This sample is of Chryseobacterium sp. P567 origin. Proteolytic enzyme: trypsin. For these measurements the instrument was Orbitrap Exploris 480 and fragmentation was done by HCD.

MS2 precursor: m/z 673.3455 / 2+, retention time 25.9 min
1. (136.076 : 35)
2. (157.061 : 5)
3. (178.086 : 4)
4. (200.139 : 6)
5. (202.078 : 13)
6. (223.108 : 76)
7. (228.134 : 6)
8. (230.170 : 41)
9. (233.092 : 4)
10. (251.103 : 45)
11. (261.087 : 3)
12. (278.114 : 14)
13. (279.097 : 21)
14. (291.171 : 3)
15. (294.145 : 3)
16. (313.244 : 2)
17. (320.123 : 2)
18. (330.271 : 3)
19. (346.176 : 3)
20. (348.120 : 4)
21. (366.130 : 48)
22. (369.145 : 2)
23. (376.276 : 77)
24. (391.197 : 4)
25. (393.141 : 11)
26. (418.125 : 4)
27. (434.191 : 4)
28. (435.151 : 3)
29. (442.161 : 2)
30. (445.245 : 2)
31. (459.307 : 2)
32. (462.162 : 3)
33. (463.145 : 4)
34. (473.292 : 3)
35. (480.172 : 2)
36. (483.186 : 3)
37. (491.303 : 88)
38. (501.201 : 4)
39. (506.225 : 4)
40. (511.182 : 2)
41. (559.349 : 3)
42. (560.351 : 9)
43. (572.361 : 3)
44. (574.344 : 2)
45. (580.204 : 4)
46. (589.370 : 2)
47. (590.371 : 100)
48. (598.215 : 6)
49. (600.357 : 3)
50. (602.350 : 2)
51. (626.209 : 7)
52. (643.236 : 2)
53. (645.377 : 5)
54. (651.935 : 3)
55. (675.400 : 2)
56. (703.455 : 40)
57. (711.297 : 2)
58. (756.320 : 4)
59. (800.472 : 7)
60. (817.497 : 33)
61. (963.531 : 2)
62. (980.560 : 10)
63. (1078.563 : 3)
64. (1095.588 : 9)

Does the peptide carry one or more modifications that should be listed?
Yes: a TMT 6/10/11-plex tag on K9.

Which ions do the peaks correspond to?
376.276 y1 +K(+229.16) | 491.303 y2 +D | 590.371 y3 +V | 703.455 y4 +L | 817.497 y5 +N | 980.560 y6 +Y | 1095.588 y7 +D | 251.103 b2 +SY | 366.130 b3 +D | 643.236 b5 +YN | 756.320 b6 +L | 473.292 y2-H2O | 572.361 y3-H2O | 800.472 y5-NH3 | 963.531 y6-NH3 | 1078.563 y7-NH3 | 233.092 b2-H2O | 348.120 b3-H2O | 511.182 b4-H2O | 626.209 b5-NH3 | 223.108 a2 | 200.139 NL-CO internal | 228.134 NL internal | 278.114 YN internal | 279.097 YD internal | 391.197 YNL internal | 393.141 DYN internal | 442.161 YDY internal | 506.225 DYNL internal | 136.076 immonium Y | 230.170 intact tag

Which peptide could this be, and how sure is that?
SYDYNLVDK(+229.16)
P(correct): 0.99

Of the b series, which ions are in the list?
b2, b3, b5 and b6.

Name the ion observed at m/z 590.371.
Peak at m/z 590.371, assigned y3: the last 3 residues (VDK), charge 1+.

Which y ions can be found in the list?
y1, y2, y3, y4, y5, y6 and y7.

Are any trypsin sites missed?
No missed cleavages.